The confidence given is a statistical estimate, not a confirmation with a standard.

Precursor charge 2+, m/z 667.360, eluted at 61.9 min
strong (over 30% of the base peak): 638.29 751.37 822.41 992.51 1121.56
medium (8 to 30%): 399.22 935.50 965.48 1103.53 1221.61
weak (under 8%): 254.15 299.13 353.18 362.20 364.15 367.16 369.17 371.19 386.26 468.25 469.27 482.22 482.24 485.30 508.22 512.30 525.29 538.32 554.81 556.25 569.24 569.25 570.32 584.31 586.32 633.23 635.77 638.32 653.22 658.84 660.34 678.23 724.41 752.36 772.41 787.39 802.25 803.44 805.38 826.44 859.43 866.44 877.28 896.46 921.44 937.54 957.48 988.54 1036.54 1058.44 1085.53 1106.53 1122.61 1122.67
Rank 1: IVEGLAINDFSR (confidence 99%)
Mods: none | Monoisotopic mass: 1332.7038 Da | Explained intensity: 65% | Measured neutral mass: 1332.705 Da | Order not shown by the fragments: I1-V2, N8-R12
Fragment assignments:
638.29	y5
751.37	y6
822.41	y7
935.50	y8
468.25	y8(2+)
992.51	y9
1121.56	y10
399.22	b4
512.30	b5
805.38	y7-NH3
1103.53	y10-H2O
658.84	precursor-NH3(2+)
371.19	int(EGLA)

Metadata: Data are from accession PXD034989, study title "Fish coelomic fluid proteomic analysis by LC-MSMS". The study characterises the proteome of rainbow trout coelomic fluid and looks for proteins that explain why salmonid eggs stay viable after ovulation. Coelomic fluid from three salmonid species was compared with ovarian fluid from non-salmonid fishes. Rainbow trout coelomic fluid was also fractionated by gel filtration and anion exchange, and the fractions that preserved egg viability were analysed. Digested with trypsin. Acquisition instrument: timsTOF Pro.